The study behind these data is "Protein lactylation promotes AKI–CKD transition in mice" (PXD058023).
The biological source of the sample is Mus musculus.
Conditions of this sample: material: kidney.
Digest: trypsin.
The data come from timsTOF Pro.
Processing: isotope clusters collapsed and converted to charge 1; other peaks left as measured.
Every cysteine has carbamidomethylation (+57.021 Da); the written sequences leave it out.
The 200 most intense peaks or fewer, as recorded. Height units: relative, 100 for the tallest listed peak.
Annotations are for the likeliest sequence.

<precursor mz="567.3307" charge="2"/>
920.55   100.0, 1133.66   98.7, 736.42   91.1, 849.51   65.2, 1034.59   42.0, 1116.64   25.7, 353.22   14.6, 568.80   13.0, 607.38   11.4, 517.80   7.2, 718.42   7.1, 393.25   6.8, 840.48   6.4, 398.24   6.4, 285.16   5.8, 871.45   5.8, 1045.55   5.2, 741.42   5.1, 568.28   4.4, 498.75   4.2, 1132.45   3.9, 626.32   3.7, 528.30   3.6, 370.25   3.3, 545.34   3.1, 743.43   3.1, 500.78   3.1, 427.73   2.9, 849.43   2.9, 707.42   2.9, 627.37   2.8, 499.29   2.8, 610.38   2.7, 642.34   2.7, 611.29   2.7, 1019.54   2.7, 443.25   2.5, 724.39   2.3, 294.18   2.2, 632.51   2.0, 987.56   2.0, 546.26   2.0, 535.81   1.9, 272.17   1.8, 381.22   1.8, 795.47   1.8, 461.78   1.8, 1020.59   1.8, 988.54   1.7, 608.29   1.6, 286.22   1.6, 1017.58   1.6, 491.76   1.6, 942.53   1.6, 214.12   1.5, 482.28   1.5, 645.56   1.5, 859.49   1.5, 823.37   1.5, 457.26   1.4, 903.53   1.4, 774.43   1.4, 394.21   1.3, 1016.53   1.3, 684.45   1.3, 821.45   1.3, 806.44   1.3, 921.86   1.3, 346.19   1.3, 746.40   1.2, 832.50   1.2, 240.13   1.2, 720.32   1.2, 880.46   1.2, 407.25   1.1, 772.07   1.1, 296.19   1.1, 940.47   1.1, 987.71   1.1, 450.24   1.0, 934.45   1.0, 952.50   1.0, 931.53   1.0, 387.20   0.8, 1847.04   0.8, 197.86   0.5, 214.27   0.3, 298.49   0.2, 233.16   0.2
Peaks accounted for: y7 (920.55); precursor (1133.66); y5 (736.42); y6 (849.51); y8 (1034.59); y4 (607.38); y8(2+) (517.80); y5-H2O (718.42); y3 (393.25); b7 (840.48); b4 (398.24); b3 (285.16); b6 (741.42); int. AIEK[hydroxyisobutyryl] (528.30); b6-NH3 (724.39); y2 (294.18); b8 (987.56); b4-NH3 (381.22); y8-NH3 (1017.58); b2 (214.12); int. IEK[hydroxyisobutyryl] (457.26); y7-NH3 (903.53)
Possible sequences:
1) VNAIEK[hydroxyisobutyryl]VFK (prob. 90%)
Chemical formula: C53H88N12O15; Theoretical neutral mass: 1132.6492 Da; Matched intensity: 73%; Bonds covered: 8 of 8; Measured neutral mass: 1132.647 Da; Peptide ends: one end was not made by the enzyme